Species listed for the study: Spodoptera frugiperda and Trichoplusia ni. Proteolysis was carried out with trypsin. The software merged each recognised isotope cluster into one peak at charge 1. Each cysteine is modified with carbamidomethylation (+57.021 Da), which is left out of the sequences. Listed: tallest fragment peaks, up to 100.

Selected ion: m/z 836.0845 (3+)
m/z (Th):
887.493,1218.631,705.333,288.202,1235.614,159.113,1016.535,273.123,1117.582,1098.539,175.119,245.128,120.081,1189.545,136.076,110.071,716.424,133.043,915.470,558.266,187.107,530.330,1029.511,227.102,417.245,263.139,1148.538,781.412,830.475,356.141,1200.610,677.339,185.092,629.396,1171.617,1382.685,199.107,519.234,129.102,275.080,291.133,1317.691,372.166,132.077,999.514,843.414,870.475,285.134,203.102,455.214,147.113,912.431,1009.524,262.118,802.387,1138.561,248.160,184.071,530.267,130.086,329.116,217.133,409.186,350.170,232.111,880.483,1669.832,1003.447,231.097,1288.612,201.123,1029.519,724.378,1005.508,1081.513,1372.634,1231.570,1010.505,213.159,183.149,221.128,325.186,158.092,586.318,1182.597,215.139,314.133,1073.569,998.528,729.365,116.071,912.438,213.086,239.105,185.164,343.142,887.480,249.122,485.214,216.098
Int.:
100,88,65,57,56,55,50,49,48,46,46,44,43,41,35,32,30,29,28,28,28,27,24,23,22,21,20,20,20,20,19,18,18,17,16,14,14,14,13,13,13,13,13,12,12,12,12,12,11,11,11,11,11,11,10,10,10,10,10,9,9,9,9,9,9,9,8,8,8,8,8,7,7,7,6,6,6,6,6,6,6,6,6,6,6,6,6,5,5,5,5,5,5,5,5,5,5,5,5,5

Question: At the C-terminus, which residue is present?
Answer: Arginine [R].

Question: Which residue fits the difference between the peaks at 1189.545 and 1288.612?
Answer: The distance between the peaks is 99.067, which fits the residue mass of valine (V), 99.068.

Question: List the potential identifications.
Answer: {"SVYAHFPINCVTTEGNSVIEIR": "99%"}

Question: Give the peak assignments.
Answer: 887.493 -> y8 | 1218.631 -> y11 | 705.333 -> b6 | 288.202 -> y2 | 159.113 -> a2 | 1016.535 -> y9 | 1117.582 -> y10 | 175.119 -> y1 | 245.128 -> internal FP | 120.081 -> imm. F | 1189.545 -> b10 | 136.076 -> imm. Y | 110.071 -> imm. H | 716.424 -> y6 | 133.043 -> imm. C(cam) | 915.470 -> b8 | 558.266 -> b5 | 187.107 -> b2 | 530.330 -> y4 | 417.245 -> y3 | 263.139 -> internal VY | 830.475 -> y7 | 1200.610 -> y11-H2O | 677.339 -> a6 | 185.092 -> internal TT-H2O | 629.396 -> y5 | 519.234 -> internal YAHF | 275.080 -> internal NC | 1317.691 -> y12 | 372.166 -> internal YAH | 999.514 -> y9-NH3 | 870.475 -> y8-NH3 | 285.134 -> internal HF | 203.102 -> internal TT | 802.387 -> b7 | 217.133 -> internal FP-CO | 350.170 -> b3 | 231.097 -> internal TE | 1288.612 -> b11 | 201.123 -> internal VT | 1029.519 -> b9 | 1372.634 -> b12-NH3 | 213.159 -> internal VI | 325.186 -> internal PIN | 158.092 -> y1-NH3 | 998.528 -> y9-H2O | 213.086 -> internal TE-H2O | 185.164 -> internal VI-CO | 887.480 -> a8 | 485.214 -> internal PINC

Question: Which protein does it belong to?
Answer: Large ribosomal subunit protein uL6 (RpL9, Q963B7, Spodoptera frugiperda), residues 92 to 113.